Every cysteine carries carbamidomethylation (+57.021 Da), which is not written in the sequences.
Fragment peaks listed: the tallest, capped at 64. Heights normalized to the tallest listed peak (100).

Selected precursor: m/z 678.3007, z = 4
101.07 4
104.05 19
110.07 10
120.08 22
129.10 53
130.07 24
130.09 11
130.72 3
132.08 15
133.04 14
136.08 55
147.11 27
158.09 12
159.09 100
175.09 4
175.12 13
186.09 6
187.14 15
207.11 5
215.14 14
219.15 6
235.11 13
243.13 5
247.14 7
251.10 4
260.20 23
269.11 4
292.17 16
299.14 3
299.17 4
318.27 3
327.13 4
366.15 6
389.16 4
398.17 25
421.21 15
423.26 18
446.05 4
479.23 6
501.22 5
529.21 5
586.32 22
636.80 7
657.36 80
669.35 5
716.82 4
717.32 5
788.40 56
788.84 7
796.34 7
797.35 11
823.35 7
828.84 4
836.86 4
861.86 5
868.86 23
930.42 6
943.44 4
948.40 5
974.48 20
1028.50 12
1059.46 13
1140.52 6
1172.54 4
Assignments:
104.05  immonium M
110.07  immonium H
129.10  y1-18
130.09  y1-17
133.04  immonium C(cam)
136.08  immonium Y
147.11  y1
159.09  immonium W
207.11  int(AY-28)
215.14  int(EL-28)
235.11  int(AY)
243.13  int(EL)
260.20  y2
292.17  b2
299.14  int(YY-28)
327.13  int(YY)
366.15  int(MAY)
389.16  int(WMA)
398.17  int(AYY)
421.21  b3
423.26  y3
479.23  y7-17(2+)
529.21  int(MAYY)
586.32  y4
636.80  b10(2+)
657.36  y5
716.82  b11(2+)
717.32  b11(2+)+i
788.40  y6
788.84  b13(2+)
868.86  b14(2+)
974.48  y7
1028.50  b8
Sequences that fit:
  YKELVEEHPM(ox)CSGCWMAYYIK	0.99
Modifications: oxidation on M10
Molecular formula: C121H176N28O35S4
Share of listed intensity explained: 74%
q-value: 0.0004

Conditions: Metaproteogenomic study of filamentous chemosynthetic microbial biofilms at a shallow-water CO2/H2S gas vent, comparing a young biofilm (grown 4 days on glass slides) with an established filament community on rocks. One sample of each stage was analysed by label-free metaproteomics, with metagenomes used for protein identification. Conditions of this sample: organism: microbial mat metagenome (Epsilon- and Gammaproteobacteria); material: filamentous microbial biofilm; setting: shallow-water marine gas vent, about 3 m depth; extract: total protein, Laemmli buffer and urea, in-gel trypsin digest; method: label-free nanoLC-MS/MS, C18, Q Exactive HF, data-dependent acquisition. Proteolysis: trypsin.